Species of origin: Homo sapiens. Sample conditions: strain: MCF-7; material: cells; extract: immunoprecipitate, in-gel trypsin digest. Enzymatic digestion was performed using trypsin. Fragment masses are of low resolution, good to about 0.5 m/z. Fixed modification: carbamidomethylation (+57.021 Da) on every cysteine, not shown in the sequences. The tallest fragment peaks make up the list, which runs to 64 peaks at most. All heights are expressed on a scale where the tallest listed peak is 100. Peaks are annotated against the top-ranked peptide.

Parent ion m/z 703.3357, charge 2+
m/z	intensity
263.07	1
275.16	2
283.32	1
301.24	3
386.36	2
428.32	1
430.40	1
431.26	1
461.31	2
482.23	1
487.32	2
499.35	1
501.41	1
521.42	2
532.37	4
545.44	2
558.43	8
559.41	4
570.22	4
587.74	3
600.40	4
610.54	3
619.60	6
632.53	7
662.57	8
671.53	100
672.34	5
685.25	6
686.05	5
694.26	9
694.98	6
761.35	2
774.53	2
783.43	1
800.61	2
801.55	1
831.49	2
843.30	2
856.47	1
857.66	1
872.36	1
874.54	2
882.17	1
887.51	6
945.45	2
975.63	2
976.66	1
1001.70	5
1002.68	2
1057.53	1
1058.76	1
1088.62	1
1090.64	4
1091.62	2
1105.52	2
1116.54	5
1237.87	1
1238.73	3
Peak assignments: {"parent-H2O++": 694.26, "b6": 632.53, "y11++": 619.60, "y10": 1090.64, "y5": 532.37, "y11-H2O++": 610.54, "b8": 874.54, "b9": 945.45, "y10 M+1": 1091.62}
Leading candidate: [Delta:H(2)C(2)]-AAM[Oxidation]DNSEIAGEKK
P(correct): 0.70